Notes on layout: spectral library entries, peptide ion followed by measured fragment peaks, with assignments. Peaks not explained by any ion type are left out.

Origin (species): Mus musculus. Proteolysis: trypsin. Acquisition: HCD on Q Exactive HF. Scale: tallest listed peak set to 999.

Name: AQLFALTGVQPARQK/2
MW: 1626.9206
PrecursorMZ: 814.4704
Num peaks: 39
101.071 40 Imm-Q
120.081 100 Imm-F
129.102 155 y1-H2O
130.086 89 y1-NH3
147.113 149 y1
183.076 157 b2-NH3
200.103 912 b2
219.112 35 internal FA
233.165 25 internal LF-CO
242.150 28 internal QL
258.145 34 y2-NH3
261.160 69 internal LF
313.187 553 b3
332.196 161 internal LFA
431.273 37 y3
443.229 119 b4-NH3
460.256 129 b4
503.297 41 a5
531.293 191 b5
582.335 33 y5-NH3
584.841 75 y11 2+
599.364 597 y5
644.375 81 b6
658.384 212 y12 2+
714.920 177 y13 2+
727.425 328 y6
745.429 31 b7
802.443 24 b8
805.458 21 parent-H2O 2+
805.966 27 parent-H2O 2+ iso1
826.490 74 y7
883.510 599 y8
901.510 23 b9
967.525 82 y9-NH3
984.559 999 y9
1097.643 495 y10
1168.680 535 y11
1315.752 407 y12
1428.839 156 y13
Estimated confidence: near certain

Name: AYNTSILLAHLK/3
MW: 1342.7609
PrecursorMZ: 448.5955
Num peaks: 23
110.072 119 Imm-H
129.102 132 y1-H2O
130.087 101 y1-NH3
136.076 999 Imm-Y
147.113 203 y1
207.113 746 a2
235.108 148 b2
260.197 92 y2
285.119 108 internal NTS-H2O
303.130 22 internal NTS
322.187 139 internal LAH
397.256 144 y3
435.274 107 internal LLAH
468.293 203 y4
519.219 21 b5-H2O
546.337 41 y10-H2O 2+
546.830 45 y10-NH3 2+
581.378 326 y5
632.306 19 b6-H2O
694.462 345 y6
807.544 142 y7
894.577 216 y8
995.621 35 y9
Estimated confidence: near certain

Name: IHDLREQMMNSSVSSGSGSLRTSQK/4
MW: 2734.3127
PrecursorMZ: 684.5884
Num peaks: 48
101.071 86 Imm-Q
104.053 124 Imm-M
110.072 309 Imm-H
129.102 266 y1-H2O
130.086 166 y1-NH3
147.113 288 y1
202.082 61 internal NS
223.155 174 a2
251.150 552 b2
253.093 69 internal HD
275.171 67 y2
366.177 81 b3
446.736 229 b7 2+
482.267 86 y9 2+
510.778 103 y10 2+
512.257 276 b8 2+
554.294 180 y11 2+
577.776 129 b9 2+
597.809 486 y12 2+
619.351 62 y5
634.797 263 b10 2+
647.349 190 y13 2+
656.314 875 y24 4+
656.566 999 y24 4+ iso1
669.311 95 b11-H2O 2+
678.315 161 b11 2+
680.081 71 parent-H2O 4+
680.333 241 parent-NH3 4+
680.582 233 parent-NH3 4+ iso1
690.857 219 y14 2+
712.825 264 b12-H2O 2+
721.831 122 b12 2+
734.374 216 y15 2+
762.365 109 b13-H2O 2+
782.888 58 y16-NH3 2+
790.722 146 y22 3+
791.394 413 y16 2+
829.066 590 y23 3+
856.914 86 y17 2+
874.751 79 y24 3+
876.492 150 y8
892.462 90 b7
963.527 115 y9
1020.544 230 y10
1023.513 120 b8
1107.578 180 y11
1154.547 88 b9
1194.609 307 y12
Estimated confidence: near certain

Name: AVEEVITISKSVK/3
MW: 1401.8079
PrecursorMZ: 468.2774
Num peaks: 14
102.056 208 Imm-E
129.102 559 y1-H2O
130.086 446 y1-NH3
143.118 716 a2
147.113 999 y1
171.113 231 b2
381.742 53 y7 2+
548.343 138 y5
552.338 52 y10 2+
616.857 62 y11 2+
661.427 110 y6
762.471 303 y7
875.558 204 y8
974.628 85 y9
Estimated confidence: near certain

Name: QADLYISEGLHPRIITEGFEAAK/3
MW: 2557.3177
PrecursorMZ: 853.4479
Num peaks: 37
101.071 218 a1
102.056 84 Imm-E
110.072 119 Imm-H
120.081 151 Imm-F
129.103 176 y1-H2O
130.086 144 y1-NH3
136.076 278 Imm-Y
147.113 289 y1
172.108 177 a2
182.092 77 b2-H2O
183.077 85 b2-NH3
200.103 234 b2
218.150 118 y2
289.186 154 y3
297.119 186 b3-H2O
298.105 117 b3-NH3
315.131 276 b3
400.219 84 y4-H2O
410.203 93 b4-H2O
411.188 320 b4-NH3
428.215 102 b4
574.253 195 b5-NH3
666.373 246 y12 2+
734.904 135 y13 2+
735.404 150 y13 2+ iso1
847.448 661 parent-H2O 3+
875.966 80 y16-NH3 2+
884.472 216 y16 2+
904.489 192 b16 2+
927.992 999 y17 2+
984.535 834 y18 2+
1066.065 594 y19 2+
1066.565 854 y19 2+ iso1
1122.608 176 y20 2+
1162.580 84 b21-NH3 2+
1180.132 306 y21 2+
1198.096 77 b22-NH3 2+
Estimated confidence: near certain